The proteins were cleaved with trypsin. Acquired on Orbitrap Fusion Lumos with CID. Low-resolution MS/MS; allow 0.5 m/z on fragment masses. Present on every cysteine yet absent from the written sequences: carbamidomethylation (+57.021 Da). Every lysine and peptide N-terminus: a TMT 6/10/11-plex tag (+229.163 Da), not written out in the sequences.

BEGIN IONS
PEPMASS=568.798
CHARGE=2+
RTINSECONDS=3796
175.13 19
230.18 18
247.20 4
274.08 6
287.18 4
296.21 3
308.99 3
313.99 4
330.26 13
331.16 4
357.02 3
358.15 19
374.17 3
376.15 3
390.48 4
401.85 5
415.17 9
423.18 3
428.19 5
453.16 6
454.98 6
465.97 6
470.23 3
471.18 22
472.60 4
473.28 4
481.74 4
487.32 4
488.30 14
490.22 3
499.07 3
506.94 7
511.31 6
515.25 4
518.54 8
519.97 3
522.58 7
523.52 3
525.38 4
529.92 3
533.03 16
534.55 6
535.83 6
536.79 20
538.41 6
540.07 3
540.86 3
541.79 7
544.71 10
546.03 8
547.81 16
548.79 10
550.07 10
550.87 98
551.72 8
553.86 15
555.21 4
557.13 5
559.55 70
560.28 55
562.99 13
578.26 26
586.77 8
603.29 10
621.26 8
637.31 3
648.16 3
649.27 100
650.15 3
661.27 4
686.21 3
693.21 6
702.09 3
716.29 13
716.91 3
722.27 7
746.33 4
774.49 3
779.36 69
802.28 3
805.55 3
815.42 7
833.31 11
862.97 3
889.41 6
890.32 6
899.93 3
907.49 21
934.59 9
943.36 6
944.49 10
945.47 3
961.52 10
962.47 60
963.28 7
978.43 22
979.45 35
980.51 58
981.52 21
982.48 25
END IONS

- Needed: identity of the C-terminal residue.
  It is arginine (R).

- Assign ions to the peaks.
  175.13  y1
488.30  y4
722.27  y6
779.36  y7
358.15  b1
415.17  b2
578.26  b3
649.27  b4
746.33  b5
833.31  b6
962.47  b7
374.17  y3-NH3
470.23  y4-H2O
471.18  y4-NH3
815.42  b6-H2O
944.49  b7-H2O
330.26  a1
650.15  b4 isotope
963.28  b7 isotope

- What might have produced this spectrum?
  1. QGYAPSER - 99%

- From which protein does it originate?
  Phytanoyl-CoA dioxygenase, peroxisomal (Phyh, P57093), residues 109 to 116.

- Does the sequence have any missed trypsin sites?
  No missed cleavages.